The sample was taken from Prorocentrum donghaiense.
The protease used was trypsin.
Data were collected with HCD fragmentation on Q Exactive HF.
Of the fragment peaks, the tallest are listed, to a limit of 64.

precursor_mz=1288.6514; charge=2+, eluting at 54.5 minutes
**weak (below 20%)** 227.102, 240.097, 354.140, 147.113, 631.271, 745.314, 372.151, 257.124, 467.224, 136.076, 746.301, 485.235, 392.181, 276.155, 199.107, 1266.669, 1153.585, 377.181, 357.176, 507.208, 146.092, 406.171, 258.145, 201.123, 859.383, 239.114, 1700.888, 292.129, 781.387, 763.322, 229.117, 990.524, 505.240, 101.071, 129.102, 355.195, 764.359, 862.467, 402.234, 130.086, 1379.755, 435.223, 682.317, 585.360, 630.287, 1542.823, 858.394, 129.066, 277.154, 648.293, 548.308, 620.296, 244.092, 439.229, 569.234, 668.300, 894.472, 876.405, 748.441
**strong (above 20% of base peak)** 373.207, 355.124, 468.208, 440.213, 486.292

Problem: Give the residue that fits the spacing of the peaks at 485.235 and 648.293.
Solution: The two peaks differ by 163.058; this matches tyrosine (Y), residue mass 163.063.

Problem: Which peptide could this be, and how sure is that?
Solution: QQDLYDISAYILYQNYVIPEK - almost certain

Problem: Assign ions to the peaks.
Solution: 147.113 y1 | 276.155 y2 | 373.207 y3 | 486.292 y4 | 585.360 y5 | 862.467 y7 | 990.524 y8 | 1153.585 y9 | 1266.669 y10 | 1379.755 y11 | 1542.823 y12 | 1700.888 y14 | 257.124 b2 | 372.151 b3 | 485.235 b4 | 648.293 b5 | 763.322 b6 | 876.405 b7 | 129.102 y1-18 | 130.086 y1-17 | 258.145 y2-18 | 355.195 y3-18 | 239.114 b2-18 | 240.097 b2-17 | 354.140 b3-18 | 355.124 b3-17 | 467.224 b4-18 | 468.208 b4-17 | 630.287 b5-18 | 631.271 b5-17 | 745.314 b6-18 | 746.301 b6-17 | 858.394 b7-18 | 859.383 b7-17 | 101.071 a1 | 199.107 PE-28 internal | 201.123 IS internal | 227.102 PE internal | 229.117 DL internal | 244.092 QD internal | 277.154 LY internal | 292.129 YQ internal | 357.176 QDL internal | 377.181 NYV internal | 392.181 DLY internal | 406.171 YQN internal | 435.223 ISAY internal | 505.240 QNYV internal | 507.208 DLYD internal | 569.234 YQNY internal | 136.076 imm(Y)

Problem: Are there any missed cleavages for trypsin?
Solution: No.